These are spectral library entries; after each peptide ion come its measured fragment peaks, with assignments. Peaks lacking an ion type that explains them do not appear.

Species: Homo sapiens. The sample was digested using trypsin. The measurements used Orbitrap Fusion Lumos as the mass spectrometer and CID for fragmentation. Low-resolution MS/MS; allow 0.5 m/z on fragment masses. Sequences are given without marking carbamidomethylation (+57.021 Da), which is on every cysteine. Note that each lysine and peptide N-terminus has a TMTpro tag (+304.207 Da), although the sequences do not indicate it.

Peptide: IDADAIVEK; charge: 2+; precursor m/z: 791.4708
[451.39,30%] y1
[533.43,26%] b2
[580.34,22%] y2
[679.44,26%] y3
[719.40,46%] b4
[782.74,100%] precursor-18^2
[863.51,29%] y5
[903.54,22%] b6
[1002.54,19%] b7
[1049.63,21%] y7
[1131.73,20%] b8
[1164.55,15%] y8
Match confidence: almost certain, 99%

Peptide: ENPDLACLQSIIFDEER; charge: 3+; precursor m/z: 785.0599
[548.36,29%] b2 or y4
[568.78,3%] y9^2
[609.27,14%] b8^2
[673.38,10%] b9^2
[695.39,24%] y5
[696.29,8%] y5 M+1
[705.56,4%] y11^2
[707.74,11%] b10-18^2
[716.99,31%] b10^2
[760.22,3%] b4
[764.61,100%] b11-18^2
[773.62,21%] b11^2
[808.36,41%] y6
[809.45,21%] y6 M+1
[829.86,32%] b12^2
[873.60,7%] b5
[903.64,20%] y15^2 or b13^2
[921.28,11%] y7
[922.42,5%] y7 M+1
[944.47,9%] b6
[1008.44,13%] y8
[1009.29,7%] y8 M+1
[1136.58,6%] y9
Match confidence: almost certain, 99%